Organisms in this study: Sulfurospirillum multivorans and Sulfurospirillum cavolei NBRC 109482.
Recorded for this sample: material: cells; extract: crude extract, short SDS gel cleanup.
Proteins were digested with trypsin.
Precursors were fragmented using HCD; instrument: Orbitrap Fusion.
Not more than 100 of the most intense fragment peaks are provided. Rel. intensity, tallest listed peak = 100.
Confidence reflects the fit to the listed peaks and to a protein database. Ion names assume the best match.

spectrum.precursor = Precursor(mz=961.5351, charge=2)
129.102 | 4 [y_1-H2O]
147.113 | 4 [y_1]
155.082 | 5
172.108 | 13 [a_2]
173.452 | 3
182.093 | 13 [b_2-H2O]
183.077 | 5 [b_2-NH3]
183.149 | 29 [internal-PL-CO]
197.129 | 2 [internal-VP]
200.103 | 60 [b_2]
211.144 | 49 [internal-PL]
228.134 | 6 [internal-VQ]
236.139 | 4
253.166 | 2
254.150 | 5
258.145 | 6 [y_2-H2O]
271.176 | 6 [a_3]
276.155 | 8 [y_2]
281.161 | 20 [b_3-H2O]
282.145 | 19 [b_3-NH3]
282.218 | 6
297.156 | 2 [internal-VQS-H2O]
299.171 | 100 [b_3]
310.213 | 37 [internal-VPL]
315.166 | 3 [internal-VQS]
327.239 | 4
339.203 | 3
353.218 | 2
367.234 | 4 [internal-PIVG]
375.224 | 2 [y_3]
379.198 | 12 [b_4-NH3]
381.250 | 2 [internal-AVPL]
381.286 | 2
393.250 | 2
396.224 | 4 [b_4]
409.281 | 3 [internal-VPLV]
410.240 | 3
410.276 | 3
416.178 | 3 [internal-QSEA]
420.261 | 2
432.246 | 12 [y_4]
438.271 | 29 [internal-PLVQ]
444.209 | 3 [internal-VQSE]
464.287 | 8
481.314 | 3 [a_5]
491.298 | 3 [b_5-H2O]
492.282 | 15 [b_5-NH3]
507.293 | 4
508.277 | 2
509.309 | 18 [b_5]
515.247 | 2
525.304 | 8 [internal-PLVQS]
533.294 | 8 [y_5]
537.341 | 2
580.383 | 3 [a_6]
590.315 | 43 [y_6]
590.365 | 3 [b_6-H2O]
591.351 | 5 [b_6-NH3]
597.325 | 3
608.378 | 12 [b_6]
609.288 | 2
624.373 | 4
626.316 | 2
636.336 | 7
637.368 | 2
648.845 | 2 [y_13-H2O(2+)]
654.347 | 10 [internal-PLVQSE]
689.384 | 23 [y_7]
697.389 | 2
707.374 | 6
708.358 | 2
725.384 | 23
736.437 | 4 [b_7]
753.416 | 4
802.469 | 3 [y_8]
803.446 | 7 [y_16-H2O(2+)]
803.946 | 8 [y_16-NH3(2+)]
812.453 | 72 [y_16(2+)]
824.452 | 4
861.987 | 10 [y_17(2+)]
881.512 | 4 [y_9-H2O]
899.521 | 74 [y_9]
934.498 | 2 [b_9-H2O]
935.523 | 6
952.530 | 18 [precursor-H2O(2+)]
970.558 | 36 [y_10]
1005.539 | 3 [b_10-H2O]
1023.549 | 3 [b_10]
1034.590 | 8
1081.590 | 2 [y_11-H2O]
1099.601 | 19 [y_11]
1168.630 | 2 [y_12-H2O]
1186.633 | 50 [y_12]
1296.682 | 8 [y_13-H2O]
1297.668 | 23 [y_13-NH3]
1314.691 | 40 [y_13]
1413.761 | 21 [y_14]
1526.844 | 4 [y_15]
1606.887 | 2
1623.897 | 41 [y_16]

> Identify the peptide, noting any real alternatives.
QAVPLVQSEAPIVGTGVEK - 0.99

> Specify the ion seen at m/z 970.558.
Identity of m/z 970.558: y_10 - the last 10 residues (APIVGTGVEK), charge 1+.

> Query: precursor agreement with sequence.
Error +1.9 ppm vs. calculated m/z 961.5333.